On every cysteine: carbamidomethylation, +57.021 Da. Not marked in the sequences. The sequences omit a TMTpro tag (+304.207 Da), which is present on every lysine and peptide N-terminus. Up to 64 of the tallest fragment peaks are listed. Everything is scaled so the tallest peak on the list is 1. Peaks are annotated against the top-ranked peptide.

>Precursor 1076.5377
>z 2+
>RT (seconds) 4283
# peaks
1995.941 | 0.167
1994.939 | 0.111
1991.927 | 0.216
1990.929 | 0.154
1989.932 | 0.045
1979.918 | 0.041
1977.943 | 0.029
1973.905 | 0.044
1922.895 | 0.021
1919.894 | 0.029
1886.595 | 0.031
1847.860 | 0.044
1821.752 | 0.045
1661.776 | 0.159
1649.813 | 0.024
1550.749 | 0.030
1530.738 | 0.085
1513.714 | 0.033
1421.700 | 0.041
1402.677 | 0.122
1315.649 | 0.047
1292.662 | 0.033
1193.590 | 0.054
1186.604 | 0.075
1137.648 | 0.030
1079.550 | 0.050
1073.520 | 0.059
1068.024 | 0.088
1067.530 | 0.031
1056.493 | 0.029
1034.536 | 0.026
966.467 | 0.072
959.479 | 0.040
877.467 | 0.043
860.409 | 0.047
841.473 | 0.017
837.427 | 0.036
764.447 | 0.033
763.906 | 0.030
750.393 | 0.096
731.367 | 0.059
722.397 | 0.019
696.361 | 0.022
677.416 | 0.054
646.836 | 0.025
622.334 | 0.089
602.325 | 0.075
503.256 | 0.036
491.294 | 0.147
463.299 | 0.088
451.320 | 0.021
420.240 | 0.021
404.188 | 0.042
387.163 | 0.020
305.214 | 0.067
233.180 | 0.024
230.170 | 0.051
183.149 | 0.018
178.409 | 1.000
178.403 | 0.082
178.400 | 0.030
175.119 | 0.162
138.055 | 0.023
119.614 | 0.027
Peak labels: y1 at 175.119, y3 at 404.188, y4 at 503.256, y5 at 602.325, y6 at 731.367, y7 at 860.409, y8 at 959.479, y9 at 1073.520, y10 at 1186.604, y11 at 1315.649, y12 at 1402.677, y13 at 1530.738, y14 at 1661.776, b1 at 491.294, b2 at 622.334, b3 at 750.393, b4 at 837.427, b5 at 966.467, b6 at 1079.550, b7 at 1193.590, b8 at 1292.662, b9 at 1421.700, b10 at 1550.749, b11 at 1649.813, b14 at 1977.943, y3-NH3 at 387.163, y9-NH3 at 1056.493, y13-NH3 at 1513.714, a1 at 463.299, a3 at 722.397, parent-H2O^2+ at 1067.530, parent-NH3^2+ at 1068.024, tag ion at 305.214
Leading candidate: WMQSELNVEEVVNDR [0.99]
PTMs: only the fixed ones; Monoisotopic mass: 2151.0591 Da; Mass error: +0.8 ppm; Protein match: Protein MIX23 (MIX23, Q4VC31); Location: 111-125; Order not fixed by the main ion series: N13-D14

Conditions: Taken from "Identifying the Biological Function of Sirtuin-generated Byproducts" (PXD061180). The sample comes from Homo sapiens. Experimental condition: strain: HCT116; material: cell lysate; extract: soluble fraction after 48-58 °C heat gradient; multiplexed treatments: water control, O-acetyl-ADP-ribose, ADP-ribose, nicotinamide, NAD, AMP (1 mM each). Digested with trypsin. Acquisition: HCD on Orbitrap Fusion Lumos.